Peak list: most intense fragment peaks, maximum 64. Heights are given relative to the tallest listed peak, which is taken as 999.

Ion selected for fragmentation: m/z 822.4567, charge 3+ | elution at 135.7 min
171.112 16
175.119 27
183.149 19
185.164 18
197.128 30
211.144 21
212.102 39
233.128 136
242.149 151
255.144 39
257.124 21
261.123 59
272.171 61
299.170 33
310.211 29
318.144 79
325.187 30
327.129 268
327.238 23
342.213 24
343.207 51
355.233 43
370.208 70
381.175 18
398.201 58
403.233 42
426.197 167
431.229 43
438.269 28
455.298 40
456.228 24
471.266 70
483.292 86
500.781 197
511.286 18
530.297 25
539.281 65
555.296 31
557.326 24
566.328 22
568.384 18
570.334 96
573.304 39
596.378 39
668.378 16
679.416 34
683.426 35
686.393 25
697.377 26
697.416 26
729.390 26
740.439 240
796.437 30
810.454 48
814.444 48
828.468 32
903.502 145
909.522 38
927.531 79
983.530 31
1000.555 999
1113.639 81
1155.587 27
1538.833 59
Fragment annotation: 171.11 -> internal-IG, 175.12 -> y1, 183.15 -> internal-IP-28, 197.13 -> internal-VP, 211.14 -> internal-IP, 212.10 -> internal-PN, 233.13 -> internal-PY-28, 242.15 -> b3, 255.14 -> y2-17, 261.12 -> internal-PY, 272.17 -> y2, 299.17 -> internal-VQA, 310.21 -> internal-VIP, 318.14 -> internal-PYG, 327.13 -> internal-PND, 327.24 -> a4, 342.21 -> y6^2+, 343.21 -> y3, 355.23 -> b4, 426.20 -> internal-VPND, 431.23 -> internal-IPYG, 455.30 -> a6, 471.27 -> y4, 483.29 -> b6, 500.78 -> y9^2+, 530.30 -> internal-PYGLV, 539.28 -> internal-PNDVI, 557.33 -> y10^2+, 568.38 -> a7, 570.33 -> y5, 596.38 -> b7, 679.42 -> b8-18, 697.42 -> b8, 740.44 -> y7, 810.45 -> b9-18, 828.47 -> b9, 903.50 -> y8, 909.52 -> b10-18, 927.53 -> b10, 983.53 -> y9-17, 1000.56 -> y9, 1113.64 -> y10, 1538.83 -> y14
Shortlist:
1. GAIIGALTMVPNDVIPYGLVQAPR (prob. 0.99)
Modified residues: none | Molecular formula: C112H185N29O31S | Precursor mass error: -1.2 ppm | Intensity explained: 85% | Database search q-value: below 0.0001 | Species: Ruegeria pomeroyi | Neutral mass: 2464.348 Da | Order taken from the database: G1-I3, G5-A6, P11-V14

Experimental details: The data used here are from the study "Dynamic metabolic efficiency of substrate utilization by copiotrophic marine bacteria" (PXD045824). The study covers Alteromonas macleodii and Ruegeria pomeroyi DSS-3. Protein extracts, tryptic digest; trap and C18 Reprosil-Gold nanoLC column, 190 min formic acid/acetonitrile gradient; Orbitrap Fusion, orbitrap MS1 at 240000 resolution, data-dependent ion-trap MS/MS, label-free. Recorded for this sample: strain: DSS-3; material: cells; medium: glucose + acetate. Cleaved with trypsin. These spectra were measured on Orbitrap Fusion.